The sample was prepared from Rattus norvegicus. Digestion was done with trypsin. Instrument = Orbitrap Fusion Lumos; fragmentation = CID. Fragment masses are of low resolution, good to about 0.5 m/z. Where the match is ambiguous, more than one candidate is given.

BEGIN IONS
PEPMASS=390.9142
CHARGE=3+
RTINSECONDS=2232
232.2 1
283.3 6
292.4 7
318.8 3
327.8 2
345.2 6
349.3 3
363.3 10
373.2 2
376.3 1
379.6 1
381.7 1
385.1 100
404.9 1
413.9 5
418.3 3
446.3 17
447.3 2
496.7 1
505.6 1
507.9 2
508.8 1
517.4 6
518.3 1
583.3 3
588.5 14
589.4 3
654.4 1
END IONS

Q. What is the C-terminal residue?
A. Arginine (R)

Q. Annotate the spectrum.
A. 345.2 y3 | 446.3 y4 | 583.3 y5 | 292.4 y5^2 | 654.4 y6 | 418.3 b1 | 517.4 b2 | 588.5 b3 | 363.3 b4^2 | 413.9 b5^2 | 283.3 y5-H2O^2 | 318.8 y6-H2O^2 | 385.1 precursor-H2O^3 | 447.3 y4 13C | 518.3 b2 13C | 589.4 b3 13C

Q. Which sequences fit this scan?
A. (+304.21)-LVAHTLGR
Estimated confidence: confident, 99%

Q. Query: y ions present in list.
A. y3, y4, y5 and y6.

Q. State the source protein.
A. Phosphatidylserine lipase ABHD16A (Abhd16a, Q6MG55), residues 211 to 218 (other genes whose proteins hold it: 1).

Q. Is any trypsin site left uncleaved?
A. It has none.